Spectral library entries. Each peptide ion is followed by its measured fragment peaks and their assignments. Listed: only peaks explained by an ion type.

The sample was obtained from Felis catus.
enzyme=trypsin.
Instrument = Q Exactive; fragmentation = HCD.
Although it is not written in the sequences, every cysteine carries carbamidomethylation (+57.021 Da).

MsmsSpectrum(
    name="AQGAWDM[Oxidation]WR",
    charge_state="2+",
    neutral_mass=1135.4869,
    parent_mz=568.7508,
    moz=[873.400, 200.103, 183.076, 937.397, 257.124, 809.338, 175.119, 745.341, 623.260, 159.091, 508.233, 444.236, 559.260, 524.227, 240.097, 880.375, 816.379, 101.071, 186.087, 361.197, 311.135, 172.108, 1048.434, 129.066, 300.166, 328.161, 396.662, 158.093, 344.171],
    height=[1.00, 0.81, 0.79, 0.78, 0.51, 0.34, 0.33, 0.31, 0.28, 0.20, 0.18, 0.17, 0.14, 0.13, 0.13, 0.12, 0.12, 0.12, 0.11, 0.10, 0.08, 0.07, 0.07, 0.07, 0.07, 0.07, 0.05, 0.05, 0.04],
    assignment=["y7-CH4SO", "b2", "b2-NH3", "y7", "b3", "y5", "y1", "y5-CH4SO", "y4", "immonium W", "y3", "y3-CH4SO", "y4-CH4SO", "y8-H2O++", "b3-NH3", "y6", "y6-CH4SO", "immonium Q", "int. QG", "y2", "b4-NH3", "a2", "y8-NH3", "int. GA", "a4", "b4", "y5-NH3++", "y1-NH3", "y2-NH3"]
)
Certainty: confident

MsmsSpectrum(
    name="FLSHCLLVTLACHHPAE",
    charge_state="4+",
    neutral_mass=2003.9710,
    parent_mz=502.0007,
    moz=[120.081, 233.165, 110.072, 316.150, 821.335, 518.236, 506.191, 1035.473, 133.043, 498.211, 758.367, 750.303, 567.771, 453.210, 148.060, 387.205, 261.159, 219.096, 385.128, 871.449],
    height=[1.00, 0.21, 0.16, 0.12, 0.09, 0.07, 0.06, 0.05, 0.05, 0.05, 0.05, 0.04, 0.04, 0.04, 0.04, 0.04, 0.04, 0.04, 0.03, 0.03],
    assignment=["immonium F", "a2", "immonium H", "y3", "y7", "y9++", "int. ACHH", "y9", "immonium C(cam)", "int. LSHC", "b6", "y6", "y10++", "y4", "y1", "int. CLL", "b2", "y2", "int. SHC", "b7"]
)
Certainty: confident